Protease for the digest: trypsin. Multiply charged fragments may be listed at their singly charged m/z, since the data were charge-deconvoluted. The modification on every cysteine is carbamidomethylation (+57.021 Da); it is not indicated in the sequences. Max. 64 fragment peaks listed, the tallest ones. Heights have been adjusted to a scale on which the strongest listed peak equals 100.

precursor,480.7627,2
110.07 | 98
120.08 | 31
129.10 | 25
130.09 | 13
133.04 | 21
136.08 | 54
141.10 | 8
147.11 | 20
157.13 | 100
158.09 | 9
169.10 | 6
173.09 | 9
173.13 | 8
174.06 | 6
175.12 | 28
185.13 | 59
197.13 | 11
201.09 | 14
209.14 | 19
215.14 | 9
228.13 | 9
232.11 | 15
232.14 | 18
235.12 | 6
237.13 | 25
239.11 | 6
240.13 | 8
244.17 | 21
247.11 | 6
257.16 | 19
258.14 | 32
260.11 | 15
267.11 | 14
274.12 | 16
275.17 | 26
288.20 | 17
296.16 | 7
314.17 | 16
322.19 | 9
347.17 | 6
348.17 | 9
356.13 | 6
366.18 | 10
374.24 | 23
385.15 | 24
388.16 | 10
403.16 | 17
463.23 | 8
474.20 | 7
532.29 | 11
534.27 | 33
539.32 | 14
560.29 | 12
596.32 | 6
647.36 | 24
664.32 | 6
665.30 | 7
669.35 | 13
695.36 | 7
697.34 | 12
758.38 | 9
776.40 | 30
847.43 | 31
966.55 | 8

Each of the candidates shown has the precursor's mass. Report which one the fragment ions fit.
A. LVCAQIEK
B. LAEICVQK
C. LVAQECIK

The answer is LAEICVQK, option B.

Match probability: 0.99
Peaks accounted for: y1 (147.11); y2 (275.17); y3 (374.24); y4 (534.27); y5 (647.36); y6 (776.40); y7 (847.43); b2 (185.13); b3 (314.17); y1-18 (129.10); y1-17 (130.09); y2-18 (257.16); y2-17 (258.14); y6-18 (758.38); b3-18 (296.16); a2 (157.13); internal-EIC-18 (385.15); internal-CVQ (388.16); internal-EIC (403.16); immonium C(cam) (133.04)